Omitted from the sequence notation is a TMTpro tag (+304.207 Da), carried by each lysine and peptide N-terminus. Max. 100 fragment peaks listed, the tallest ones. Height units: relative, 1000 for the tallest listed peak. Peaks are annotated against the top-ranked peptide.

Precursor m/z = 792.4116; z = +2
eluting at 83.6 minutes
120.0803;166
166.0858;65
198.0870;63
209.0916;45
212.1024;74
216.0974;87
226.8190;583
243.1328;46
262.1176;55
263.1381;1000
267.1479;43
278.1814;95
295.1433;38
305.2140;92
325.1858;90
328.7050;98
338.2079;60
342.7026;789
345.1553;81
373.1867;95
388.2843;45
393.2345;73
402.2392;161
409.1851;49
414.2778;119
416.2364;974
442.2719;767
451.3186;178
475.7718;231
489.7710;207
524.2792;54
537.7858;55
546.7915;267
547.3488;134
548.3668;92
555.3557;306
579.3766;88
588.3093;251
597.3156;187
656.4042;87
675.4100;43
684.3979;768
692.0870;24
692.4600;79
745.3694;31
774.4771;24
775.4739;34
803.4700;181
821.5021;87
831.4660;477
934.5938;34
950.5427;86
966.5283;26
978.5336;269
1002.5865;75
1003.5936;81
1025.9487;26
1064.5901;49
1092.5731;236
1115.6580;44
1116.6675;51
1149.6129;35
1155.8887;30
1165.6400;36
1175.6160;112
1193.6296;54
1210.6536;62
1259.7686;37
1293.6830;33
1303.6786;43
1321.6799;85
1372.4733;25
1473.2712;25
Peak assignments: 120.0803 F immonium, 166.0858 y1, 198.0870 internal NT-H2O, 216.0974 internal NT, 243.1328 internal LE, 262.1176 internal FN, 263.1381 y2, 267.1479 internal FF-CO, 295.1433 internal FF, 305.2140 cleaved tag, 373.1867 y3-H2O, 409.1851 internal FFN, 414.2778 a1, 442.2719 b1, 489.7710 b5++, 537.7858 b6-H2O++, 546.7915 b6++, 555.3557 b2, 588.3093 b7-H2O++, 597.3156 b7++, 656.4042 a3, 684.3979 b3, 803.4700 a4, 831.4660 b4, 950.5427 a5, 978.5336 b5, 1092.5731 b6, 1175.6160 b7-H2O, 1193.6296 b7, 1293.6830 a8, 1303.6786 b8-H2O, 1321.6799 b8
ID: HLEFFNTQPF (99%)
Molecular formula: C70[13C]7H107N15[15N]2O19
Monoisotopic mass: 1582.8105 Da
Explained intensity: 57%
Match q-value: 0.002
Neutral mass: 1582.809 Da
Specificity: one end was not made by the enzyme
Residues whose order the peaks leave open: none

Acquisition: The digest was prepared with trypsin. Acquisition was done on Orbitrap Fusion Lumos.